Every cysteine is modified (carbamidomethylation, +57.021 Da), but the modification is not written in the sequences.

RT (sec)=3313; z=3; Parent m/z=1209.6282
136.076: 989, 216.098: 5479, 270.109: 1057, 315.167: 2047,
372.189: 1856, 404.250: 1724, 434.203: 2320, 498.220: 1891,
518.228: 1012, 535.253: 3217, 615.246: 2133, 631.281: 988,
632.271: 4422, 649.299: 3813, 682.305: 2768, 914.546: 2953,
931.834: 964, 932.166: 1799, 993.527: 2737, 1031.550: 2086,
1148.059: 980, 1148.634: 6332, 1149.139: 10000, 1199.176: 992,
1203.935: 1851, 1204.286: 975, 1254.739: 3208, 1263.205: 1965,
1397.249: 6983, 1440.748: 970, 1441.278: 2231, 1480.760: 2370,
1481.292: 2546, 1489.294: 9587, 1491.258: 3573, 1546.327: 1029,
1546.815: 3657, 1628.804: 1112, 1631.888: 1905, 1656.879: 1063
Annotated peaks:
y3 +KEK: 404.250
y7: 914.546
y10 +PKD: 1254.739
y13 +TFE: 1631.888
y20++: 1148.634
y25++: 1397.249
y26++ +S: 1440.748
y27++ +P: 1489.294
y28++ +N: 1546.327
b2 +TN: 216.098
b3 +V: 315.167
b4 +G: 372.189
b5 +Y: 535.253
b6 +N: 649.299
y27-NH3++: 1480.760
b5-NH3: 518.228
b6-H2O: 631.281
b6-NH3: 632.271
internal PGD: 270.109
internal NVGY: 434.203
internal PGDEV: 498.220
Imm-Y: 136.076
y20++ iso1: 1149.139
Candidate sequences:
#1 TNVGYNPSPGDEVPVQGVAITFEPKDFLHIKEK via the M+1 peak: 90%
Molecular formula: C165H253N41O51; Monoisotopic mass: 3624.8464 Da; Matched intensity: 69%; From protein: Voltage-dependent L-type calcium channel subunit beta-1 (CACNB1, Q02641); Species: Homo sapiens; Order taken from the database: T1-N2, P9-V13, P14-I20, T21-E23, P24-D26, F27-I30, K31-K33

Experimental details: Sample origin: Homo sapiens. Enzyme used for proteolysis: trypsin. The peptide ions were fragmented by HCD.